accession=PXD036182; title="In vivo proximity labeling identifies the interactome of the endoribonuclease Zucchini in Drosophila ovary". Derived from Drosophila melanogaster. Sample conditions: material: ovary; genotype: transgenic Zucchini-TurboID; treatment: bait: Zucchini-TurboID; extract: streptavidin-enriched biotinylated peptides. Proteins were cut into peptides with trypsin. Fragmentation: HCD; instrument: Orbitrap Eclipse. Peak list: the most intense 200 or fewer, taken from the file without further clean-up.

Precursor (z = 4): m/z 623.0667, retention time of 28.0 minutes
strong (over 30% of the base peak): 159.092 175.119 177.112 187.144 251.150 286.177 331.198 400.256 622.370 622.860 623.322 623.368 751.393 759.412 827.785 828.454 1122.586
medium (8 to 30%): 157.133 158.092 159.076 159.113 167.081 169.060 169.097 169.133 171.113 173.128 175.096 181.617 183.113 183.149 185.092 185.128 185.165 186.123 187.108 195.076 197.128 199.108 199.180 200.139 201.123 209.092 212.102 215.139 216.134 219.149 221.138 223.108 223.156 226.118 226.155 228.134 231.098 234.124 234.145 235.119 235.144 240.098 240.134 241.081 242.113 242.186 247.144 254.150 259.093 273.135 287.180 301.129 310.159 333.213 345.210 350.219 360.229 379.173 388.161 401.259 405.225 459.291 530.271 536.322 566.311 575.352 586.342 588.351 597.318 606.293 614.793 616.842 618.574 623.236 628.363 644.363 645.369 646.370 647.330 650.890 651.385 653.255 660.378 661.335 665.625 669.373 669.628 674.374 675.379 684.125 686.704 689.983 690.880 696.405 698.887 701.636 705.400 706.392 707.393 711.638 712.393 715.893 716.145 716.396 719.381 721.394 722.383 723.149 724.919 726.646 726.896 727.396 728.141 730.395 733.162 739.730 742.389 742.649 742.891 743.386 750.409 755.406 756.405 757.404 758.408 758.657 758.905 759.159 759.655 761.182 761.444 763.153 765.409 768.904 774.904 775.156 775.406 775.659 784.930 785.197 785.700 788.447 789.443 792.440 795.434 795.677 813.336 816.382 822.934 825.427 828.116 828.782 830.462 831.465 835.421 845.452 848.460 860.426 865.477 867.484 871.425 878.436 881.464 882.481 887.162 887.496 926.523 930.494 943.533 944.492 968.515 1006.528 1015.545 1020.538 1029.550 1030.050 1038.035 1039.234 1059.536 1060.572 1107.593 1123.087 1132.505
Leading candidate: EELKPGSHINFSYEVNWKPSK, probability 0.90
Calculated monoisotopic mass: 2488.2387 Da; Explained intensity: 12%
Peak annotations: imm W (159.092); y2-H2O (216.134); a2 (231.098); y2 (234.145); b2-H2O (241.081); b2 (259.093); y3 (331.198); y4 (459.291); y18^4 (530.271); b5 (597.318); y5 (645.369); y5 iso1 (646.370); b12-H2O^2 (661.335); y6-NH3 (742.389); y6-NH3 iso1 (743.386); y6 (759.412); b14^2 (816.382); b8-H2O (860.426); b8 (878.436); y18^2 (1059.536)